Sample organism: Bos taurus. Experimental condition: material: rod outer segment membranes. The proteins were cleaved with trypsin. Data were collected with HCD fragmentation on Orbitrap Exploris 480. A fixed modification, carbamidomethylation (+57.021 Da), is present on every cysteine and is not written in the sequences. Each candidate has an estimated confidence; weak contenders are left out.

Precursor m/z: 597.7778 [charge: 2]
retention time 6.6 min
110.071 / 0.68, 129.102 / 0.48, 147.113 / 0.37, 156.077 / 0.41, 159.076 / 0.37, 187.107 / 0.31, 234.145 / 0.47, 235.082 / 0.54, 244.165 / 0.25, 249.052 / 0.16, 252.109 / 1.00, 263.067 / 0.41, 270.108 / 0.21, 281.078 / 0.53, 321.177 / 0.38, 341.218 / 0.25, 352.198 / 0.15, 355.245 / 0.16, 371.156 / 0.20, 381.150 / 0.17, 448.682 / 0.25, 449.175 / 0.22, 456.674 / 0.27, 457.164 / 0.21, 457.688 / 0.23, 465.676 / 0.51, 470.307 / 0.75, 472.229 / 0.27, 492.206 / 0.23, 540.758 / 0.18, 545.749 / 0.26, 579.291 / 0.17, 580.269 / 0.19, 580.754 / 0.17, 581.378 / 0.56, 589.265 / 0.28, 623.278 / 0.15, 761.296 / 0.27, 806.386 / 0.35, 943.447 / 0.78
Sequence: NHHEENISSK [high]
PTMs: none | Chemical formula: C48H75N17O19 | Theoretical neutral mass: 1193.5425 Da | Matched intensity: 47% | Backbone bonds with an ion: 7 of 9 | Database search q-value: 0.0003 | From protein: Spectrin alpha chain, non-erythrocytic 1 (SPTAN1, A0A3Q1N827) | Taxon: Bos taurus | Specificity: one end was not made by the enzyme
Peak labels: immonium H 110.071; y1-H2O 129.102; y1 147.113; y2 234.145; b2-NH3 235.082; b2 252.109; y3 321.177; b3-H2O 371.156; b6^2 381.150; y8^2 472.229; y9^2 540.758; precursor-NH3^2 589.265; b6 761.296; y7 806.386; y8 943.447